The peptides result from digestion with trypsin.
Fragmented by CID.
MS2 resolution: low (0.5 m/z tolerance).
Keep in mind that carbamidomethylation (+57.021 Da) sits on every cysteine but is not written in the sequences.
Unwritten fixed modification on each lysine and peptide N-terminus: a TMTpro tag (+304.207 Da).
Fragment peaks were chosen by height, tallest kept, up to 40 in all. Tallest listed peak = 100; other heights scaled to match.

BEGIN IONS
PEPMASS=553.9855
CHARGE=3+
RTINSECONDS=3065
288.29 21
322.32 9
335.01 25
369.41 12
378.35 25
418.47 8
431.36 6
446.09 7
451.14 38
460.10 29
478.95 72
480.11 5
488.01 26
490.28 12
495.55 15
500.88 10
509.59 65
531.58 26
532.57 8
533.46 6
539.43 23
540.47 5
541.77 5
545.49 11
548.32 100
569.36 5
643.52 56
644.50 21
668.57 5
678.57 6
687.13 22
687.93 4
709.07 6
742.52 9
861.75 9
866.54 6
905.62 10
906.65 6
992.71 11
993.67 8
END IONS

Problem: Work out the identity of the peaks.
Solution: 288.29 -> y2; 643.52 -> y5; 322.32 -> y5^2; 742.52 -> y6; 905.62 -> y7; 992.71 -> y8; 418.47 -> b1; 531.58 -> b2; 668.57 -> b3; 335.01 -> b3^2; 378.35 -> b4^2; 460.10 -> b5^2; 509.59 -> b6^2; 687.13 -> b9^2; 488.01 -> y8-H2O^2; 451.14 -> b5-H2O^2; 548.32 -> prec-H2O^3; 532.57 -> b2 iso1; 644.50 -> y5 iso1; 906.65 -> y7 iso1; 993.67 -> y8 iso1

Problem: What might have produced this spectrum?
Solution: ILHSYVPEEIR, probability 0.99